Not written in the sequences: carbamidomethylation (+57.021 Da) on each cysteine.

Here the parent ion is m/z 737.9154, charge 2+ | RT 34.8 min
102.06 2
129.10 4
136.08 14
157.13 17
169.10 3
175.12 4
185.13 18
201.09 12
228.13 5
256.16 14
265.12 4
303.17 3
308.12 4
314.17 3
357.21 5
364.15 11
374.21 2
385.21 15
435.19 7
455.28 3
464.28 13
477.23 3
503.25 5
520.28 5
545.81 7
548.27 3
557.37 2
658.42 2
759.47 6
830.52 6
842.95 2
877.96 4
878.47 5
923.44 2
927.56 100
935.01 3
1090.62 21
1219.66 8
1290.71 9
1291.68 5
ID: AIAEYPATTAVLVR
Conf.: 99%
Modified residues: none
Mass error: -2.0 ppm
Share of listed intensity explained: 83%
Bonds covered: 8 of 13
Protein: Probable methylthioribulose-1-phosphate dehydratase (NEZAVI_LOCUS1407, A0A9P0E829)
Position in protein: 162-175
Organism: Nezara viridula
Observed mass: 1473.816 Da
Annotation: 175.12 -> y1; 557.37 -> y5; 658.42 -> y6; 759.47 -> y7; 927.56 -> y9; 464.28 -> y9(2+); 1090.62 -> y10; 545.81 -> y10(2+); 1219.66 -> y11; 1290.71 -> y12; 185.13 -> b2; 256.16 -> b3; 385.21 -> b4; 548.27 -> b5; 455.28 -> y9-H2O(2+); 157.13 -> a2; 357.21 -> a4; 520.28 -> a5; 169.10 -> internal PA; 201.09 -> internal AE; 314.17 -> internal IAE; 364.15 -> internal AEY; 477.23 -> internal IAEY; 102.06 -> immonium E; 136.08 -> immonium Y

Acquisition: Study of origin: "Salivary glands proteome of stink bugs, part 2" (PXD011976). Taxon: Nezara viridula. Salivary gland proteomes of two phytophagous stink bugs, the invasive brown marmorated stink bug and the native southern green stink bug, were characterised by LC-MS/MS to compare salivary protein functions relevant to plant-insect interactions. This part of the dataset holds the southern green stink bug sample. Recorded for this sample: material: salivary glands; sex and stage: mature female; extract: soluble protein extract, trypsin digest. The peptides result from digestion with trypsin. The mass spectrometer used for acquisition was Q Exactive Plus.